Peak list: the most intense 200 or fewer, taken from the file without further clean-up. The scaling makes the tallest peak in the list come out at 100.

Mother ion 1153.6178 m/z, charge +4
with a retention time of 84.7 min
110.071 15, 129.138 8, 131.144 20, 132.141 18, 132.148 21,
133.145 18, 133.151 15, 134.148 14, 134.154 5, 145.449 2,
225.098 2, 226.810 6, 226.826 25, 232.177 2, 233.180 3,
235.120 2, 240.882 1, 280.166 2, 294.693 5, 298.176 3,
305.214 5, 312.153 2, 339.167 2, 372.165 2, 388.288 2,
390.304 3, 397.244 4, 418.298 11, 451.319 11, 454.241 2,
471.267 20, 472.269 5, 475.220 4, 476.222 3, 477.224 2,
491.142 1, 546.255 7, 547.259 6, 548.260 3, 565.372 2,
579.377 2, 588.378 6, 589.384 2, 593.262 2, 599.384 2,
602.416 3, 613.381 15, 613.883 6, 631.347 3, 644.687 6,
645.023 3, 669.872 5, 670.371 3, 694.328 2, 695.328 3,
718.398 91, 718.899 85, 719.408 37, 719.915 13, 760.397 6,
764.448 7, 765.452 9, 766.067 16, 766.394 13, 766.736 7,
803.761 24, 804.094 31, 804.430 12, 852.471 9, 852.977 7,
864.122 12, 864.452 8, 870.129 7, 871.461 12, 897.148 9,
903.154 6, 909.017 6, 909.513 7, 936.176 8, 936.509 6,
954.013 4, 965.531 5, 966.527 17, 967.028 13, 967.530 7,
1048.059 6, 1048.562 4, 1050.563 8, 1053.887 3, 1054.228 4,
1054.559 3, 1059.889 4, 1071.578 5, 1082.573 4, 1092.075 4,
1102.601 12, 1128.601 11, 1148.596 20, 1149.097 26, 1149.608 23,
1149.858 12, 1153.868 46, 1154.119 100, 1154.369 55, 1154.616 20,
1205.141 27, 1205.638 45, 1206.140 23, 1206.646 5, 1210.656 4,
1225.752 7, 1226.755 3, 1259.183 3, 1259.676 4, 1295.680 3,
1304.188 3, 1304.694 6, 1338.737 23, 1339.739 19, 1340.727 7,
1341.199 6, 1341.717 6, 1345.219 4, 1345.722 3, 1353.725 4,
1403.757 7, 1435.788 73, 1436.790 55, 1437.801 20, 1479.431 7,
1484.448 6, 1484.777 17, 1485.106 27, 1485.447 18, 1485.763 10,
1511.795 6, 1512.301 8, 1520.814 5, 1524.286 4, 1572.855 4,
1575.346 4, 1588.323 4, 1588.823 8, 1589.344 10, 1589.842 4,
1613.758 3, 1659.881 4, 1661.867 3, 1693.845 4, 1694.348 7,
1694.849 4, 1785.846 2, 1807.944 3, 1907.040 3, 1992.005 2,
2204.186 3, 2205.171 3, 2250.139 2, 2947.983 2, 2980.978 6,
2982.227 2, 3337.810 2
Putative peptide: (+304.21)-LFNNK(+304.21)PDEHLDYSNIPTVVFSHPPIGTVGLTEPQAR 99%
Modified residues: a TMTpro tag on the N-terminus and a TMTpro tag on K5
Chemical formula: C197[13C]14H326N50[15N]4O61
Calculated monoisotopic mass: 4610.4419 Da
Explained intensity: 59%
Cleavages seen: 19 of 35
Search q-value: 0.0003
Observed mass: 4610.442 Da
Order not fixed by the main ion series: N3-K5, P6-H9, S13-N14, P16-T17, V19-F20, P24-I25, T27-V28, G29-E32, P33-R36
Fragment assignments:
110.071  H immonium
129.138  tag reporter
131.144  tag reporter
132.141  tag reporter
132.148  tag reporter
133.145  tag reporter
133.151  tag reporter
134.148  tag reporter
134.154  tag reporter
225.098  internal SH
235.120  internal HP
280.166  internal PTV-H2O
298.176  internal PTV
305.214  cleaved tag
372.165  internal FSH
390.304  a1
397.244  internal PTVV
418.298  b1
454.241  y4-NH3
471.267  y4
472.269  y4 isotope
565.372  b2
613.381  b5++
613.883  b5++ isotope
631.347  internal PTVVFS
644.687  b11+++
645.023  b11+++ isotope
669.872  y13++
670.371  y13++ isotope
718.398  y14++
718.899  y14++ isotope
766.067  b14+++
803.761  b15+++
804.094  b15+++ isotope
804.430  b15+++ 2nd isotope
852.471  b9++
852.977  b9++ isotope
871.461  y8
909.017  b10++
909.513  b10++ isotope
966.527  b11++
967.028  b11++ isotope
967.530  b11++ 2nd isotope
1048.059  b12++
1048.562  b12++ isotope
1071.578  y10
1082.573  b13-H2O++
1128.601  y11
1148.596  b14++
1149.097  b14++ isotope
1149.608  b14++ 2nd isotope
1205.141  b15++
1205.638  b15++ isotope
1206.140  b15++ 2nd isotope
1206.646  b15++ 3rd isotope
1225.752  b5
1226.755  b5 isotope
1259.183  y24++
1259.676  y24++ isotope
1295.680  b17-NH3++
1304.188  b17++
1304.694  b17++ isotope
1338.737  y13
1339.739  y13 isotope
1345.219  b18-NH3++
1345.722  b18-NH3++ isotope
1353.725  b18++
1435.788  y14
1436.790  y14 isotope
1437.801  y14 2nd isotope
1511.795  b21-NH3++
1512.301  b21-NH3++ isotope
1572.855  y15
1659.881  y16
1693.845  y31++
1694.348  y31++ isotope
1694.849  y31++ 2nd isotope

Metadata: The protease here was trypsin. Instrument = Orbitrap Fusion Lumos.